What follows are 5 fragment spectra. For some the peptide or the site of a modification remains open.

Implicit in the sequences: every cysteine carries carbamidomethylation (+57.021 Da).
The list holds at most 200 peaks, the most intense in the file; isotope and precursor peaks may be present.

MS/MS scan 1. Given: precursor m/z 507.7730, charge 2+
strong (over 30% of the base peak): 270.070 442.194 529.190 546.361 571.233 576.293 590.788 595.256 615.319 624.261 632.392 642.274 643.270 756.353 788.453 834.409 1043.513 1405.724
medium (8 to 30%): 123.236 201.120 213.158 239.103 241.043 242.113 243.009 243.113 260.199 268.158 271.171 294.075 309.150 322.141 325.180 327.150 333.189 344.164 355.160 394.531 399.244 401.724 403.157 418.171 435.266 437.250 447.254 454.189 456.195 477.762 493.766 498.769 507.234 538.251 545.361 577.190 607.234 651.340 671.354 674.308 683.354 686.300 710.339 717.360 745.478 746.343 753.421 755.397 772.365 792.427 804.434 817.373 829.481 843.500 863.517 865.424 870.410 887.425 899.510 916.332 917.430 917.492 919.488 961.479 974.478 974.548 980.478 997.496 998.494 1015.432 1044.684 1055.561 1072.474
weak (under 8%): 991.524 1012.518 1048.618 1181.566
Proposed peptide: GD(-18.01)DLSTAILK 45%; GDD(-18.01)LSTAILK 45%
Labelled peaks (first sequence): 260.20: y2 | 270.07: b3 | 498.77: precursor-H2O²⁺ | 545.36: y5 | 571.23: b6 | 624.26: b7-H2O | 632.39: y6 | 642.27: b7 | 745.48: y7

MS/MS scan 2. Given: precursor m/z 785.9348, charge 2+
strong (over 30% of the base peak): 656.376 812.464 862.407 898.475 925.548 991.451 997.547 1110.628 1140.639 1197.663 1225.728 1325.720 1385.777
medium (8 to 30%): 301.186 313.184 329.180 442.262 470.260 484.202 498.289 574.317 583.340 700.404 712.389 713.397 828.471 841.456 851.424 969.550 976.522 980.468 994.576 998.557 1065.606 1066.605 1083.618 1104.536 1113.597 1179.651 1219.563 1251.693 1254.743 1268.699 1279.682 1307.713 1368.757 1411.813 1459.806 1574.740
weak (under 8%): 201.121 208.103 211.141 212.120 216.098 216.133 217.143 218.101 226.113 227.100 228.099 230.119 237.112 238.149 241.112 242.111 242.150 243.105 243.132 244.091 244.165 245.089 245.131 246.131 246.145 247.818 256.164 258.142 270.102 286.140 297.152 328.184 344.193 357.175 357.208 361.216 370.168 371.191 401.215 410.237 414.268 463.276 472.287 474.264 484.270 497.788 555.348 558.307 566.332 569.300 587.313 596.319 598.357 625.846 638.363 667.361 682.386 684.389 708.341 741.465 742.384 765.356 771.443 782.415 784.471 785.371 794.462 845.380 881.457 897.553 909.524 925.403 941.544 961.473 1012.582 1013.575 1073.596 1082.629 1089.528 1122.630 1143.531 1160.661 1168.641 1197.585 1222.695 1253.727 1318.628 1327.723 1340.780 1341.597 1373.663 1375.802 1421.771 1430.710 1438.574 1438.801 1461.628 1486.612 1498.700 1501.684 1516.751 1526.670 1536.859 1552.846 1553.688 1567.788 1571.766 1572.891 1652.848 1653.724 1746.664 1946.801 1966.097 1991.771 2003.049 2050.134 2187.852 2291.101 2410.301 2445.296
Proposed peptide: GQPSKPFVGVLSAGIN 99%
Labelled peaks: 216.10: internal SAG | 242.15: internal AGI | 246.15: y2 | 256.16: internal VGV | 286.14: y3-NH3 | 313.18: internal PSK | 329.18: internal LSAG | 357.18: y4-NH3 | 370.17: b4 | 401.22: internal PFVG | 410.24: internal PSKP | 574.32: y6 | 625.85: b13-H2O²⁺ | 656.38: internal PSKPFV | 684.39: y14-H2O²⁺ | 742.38: b7 | 841.46: b8 | 881.46: b9-NH3 | 898.48: b9 | 969.55: a10 | 997.55: b10 | 998.56: b10 M+1 | 1073.60: y11 | 1082.63: a11 | 1110.63: b11 | 1179.65: b12-H2O | 1197.66: b12 | 1268.70: b13 | 1307.71: b14-H2O | 1325.72: b14 | 1368.76: y14-NH3 | 1385.78: y14 | 1421.77: b15-NH3 | 1438.80: b15

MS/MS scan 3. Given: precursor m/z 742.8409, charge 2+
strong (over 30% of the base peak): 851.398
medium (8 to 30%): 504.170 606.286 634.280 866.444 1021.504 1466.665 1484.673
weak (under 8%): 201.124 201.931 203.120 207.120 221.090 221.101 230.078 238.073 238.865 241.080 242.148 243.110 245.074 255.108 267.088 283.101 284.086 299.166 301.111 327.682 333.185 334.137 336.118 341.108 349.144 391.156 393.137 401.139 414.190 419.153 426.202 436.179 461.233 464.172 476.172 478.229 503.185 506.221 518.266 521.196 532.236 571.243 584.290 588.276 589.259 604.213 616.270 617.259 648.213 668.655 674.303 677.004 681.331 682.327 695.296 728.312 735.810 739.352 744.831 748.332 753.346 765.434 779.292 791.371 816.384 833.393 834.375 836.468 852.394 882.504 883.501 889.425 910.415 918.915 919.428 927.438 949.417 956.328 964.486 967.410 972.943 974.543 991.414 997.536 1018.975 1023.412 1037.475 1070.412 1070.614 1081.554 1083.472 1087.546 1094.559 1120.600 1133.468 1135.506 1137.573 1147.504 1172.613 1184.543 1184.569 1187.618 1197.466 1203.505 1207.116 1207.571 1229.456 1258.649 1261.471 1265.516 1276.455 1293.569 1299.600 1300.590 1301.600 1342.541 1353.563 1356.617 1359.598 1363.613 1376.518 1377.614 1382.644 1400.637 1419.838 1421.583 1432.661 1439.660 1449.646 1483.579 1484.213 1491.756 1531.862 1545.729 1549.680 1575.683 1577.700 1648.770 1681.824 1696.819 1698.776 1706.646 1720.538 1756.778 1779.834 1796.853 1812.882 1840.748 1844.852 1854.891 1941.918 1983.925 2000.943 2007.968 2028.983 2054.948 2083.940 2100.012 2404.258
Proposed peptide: QGDYGIP(+15.99)GYGQTGR 75%; something unlisted 25%
Labelled peaks: 221.09: internal YG | 283.10: b3-H2O | 284.09: b3-NH3 | 301.11: b3 | 333.19: y3 | 334.14: internal P(+15.99)GY | 336.12: internal GDY | 393.14: internal GDYG | 426.20: y8²⁺ | 436.18: a4 | 464.17: b4 | 503.19: b5-H2O | 504.17: b5-NH3 | 518.27: y5 | 521.20: b5 | 606.29: a6 | 616.27: b6-H2O | 617.26: b6-NH3 | 634.28: b6 | 681.33: y6 | 833.39: y8-H2O | 834.38: y8-NH3 | 851.40: y8 | 852.39: y8 M+1 | 964.49: y9 | 967.41: b9 | 1021.50: y10 | 1184.57: y11 | 1299.60: y12 | 1356.62: y13 | 1484.67: precursor

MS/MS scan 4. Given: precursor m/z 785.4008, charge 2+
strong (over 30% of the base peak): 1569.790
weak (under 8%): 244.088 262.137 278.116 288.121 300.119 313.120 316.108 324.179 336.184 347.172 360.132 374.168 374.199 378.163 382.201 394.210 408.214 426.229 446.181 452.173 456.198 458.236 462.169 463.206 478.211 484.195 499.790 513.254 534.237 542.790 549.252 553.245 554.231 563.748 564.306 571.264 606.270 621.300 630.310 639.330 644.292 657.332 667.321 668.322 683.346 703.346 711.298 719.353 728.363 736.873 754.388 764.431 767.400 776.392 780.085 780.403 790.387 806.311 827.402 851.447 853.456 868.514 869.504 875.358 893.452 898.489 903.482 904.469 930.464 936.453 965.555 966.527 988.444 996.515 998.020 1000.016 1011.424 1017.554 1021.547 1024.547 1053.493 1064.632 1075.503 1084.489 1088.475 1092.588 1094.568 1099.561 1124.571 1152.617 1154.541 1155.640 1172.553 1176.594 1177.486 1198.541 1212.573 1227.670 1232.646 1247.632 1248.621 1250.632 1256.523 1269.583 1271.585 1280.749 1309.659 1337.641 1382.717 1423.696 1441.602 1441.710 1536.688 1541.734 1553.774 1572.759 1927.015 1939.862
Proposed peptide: PPQACILAIGASEDK 99%
Labelled peaks: 262.14: y2 | 360.13: internal QAC | 394.21: b4 | 478.21: y4 | 549.25: y5 | 554.23: b5 | 606.27: y6 | 639.33: a6 | 667.32: b6 | 719.35: y7 | 728.36: y14-NH3²⁺ | 736.87: y14²⁺ | 776.39: precursor-H2O²⁺ | 780.40: b7 | 790.39: y8 | 851.45: b8 | 903.48: y9 | 1021.55: b10 | 1092.59: b11 | 1176.59: y11 | 1247.63: y12 | 1423.70: b14 | 1569.79: precursor

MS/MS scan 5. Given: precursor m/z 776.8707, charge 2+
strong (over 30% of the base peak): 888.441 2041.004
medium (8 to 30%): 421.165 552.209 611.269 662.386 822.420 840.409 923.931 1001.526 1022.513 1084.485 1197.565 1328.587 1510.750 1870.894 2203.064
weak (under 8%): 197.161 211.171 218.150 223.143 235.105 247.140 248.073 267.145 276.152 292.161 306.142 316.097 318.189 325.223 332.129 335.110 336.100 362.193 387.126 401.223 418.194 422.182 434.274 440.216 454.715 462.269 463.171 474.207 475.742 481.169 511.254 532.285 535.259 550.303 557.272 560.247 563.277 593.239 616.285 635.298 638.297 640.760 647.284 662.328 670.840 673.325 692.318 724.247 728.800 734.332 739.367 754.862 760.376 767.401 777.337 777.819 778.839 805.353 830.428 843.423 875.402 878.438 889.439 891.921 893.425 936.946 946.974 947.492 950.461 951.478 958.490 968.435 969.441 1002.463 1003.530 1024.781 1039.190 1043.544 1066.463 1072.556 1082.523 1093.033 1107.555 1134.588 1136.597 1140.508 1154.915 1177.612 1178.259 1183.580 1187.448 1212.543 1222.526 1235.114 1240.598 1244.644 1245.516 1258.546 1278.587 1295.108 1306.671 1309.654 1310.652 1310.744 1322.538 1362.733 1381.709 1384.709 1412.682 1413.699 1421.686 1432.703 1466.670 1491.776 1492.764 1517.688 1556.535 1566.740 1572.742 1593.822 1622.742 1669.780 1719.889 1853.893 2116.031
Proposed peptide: MDSFALPVEGTETR 80%; something unlisted 20%
Labelled peaks: 306.14: internal SFA | 316.10: b3-H2O | 481.17: b4 | 552.21: b5 | 563.28: y5 | 647.28: b6-H2O | 692.32: y6 | 888.44: y8 | 889.44: y8 M+1 | 1001.53: y9 | 1072.56: y10 | 1306.67: y12 | 1421.69: y13

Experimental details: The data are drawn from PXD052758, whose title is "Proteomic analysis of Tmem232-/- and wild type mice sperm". The analysed material came from Mus musculus. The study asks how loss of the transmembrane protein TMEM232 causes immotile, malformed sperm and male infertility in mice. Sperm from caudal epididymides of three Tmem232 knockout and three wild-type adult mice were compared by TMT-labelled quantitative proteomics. Protease for the digest: trypsin. Instrument | timsTOF Pro. The peak lists were processed by MaxQuant, which moves fragments of known charge to their 1+ m/z.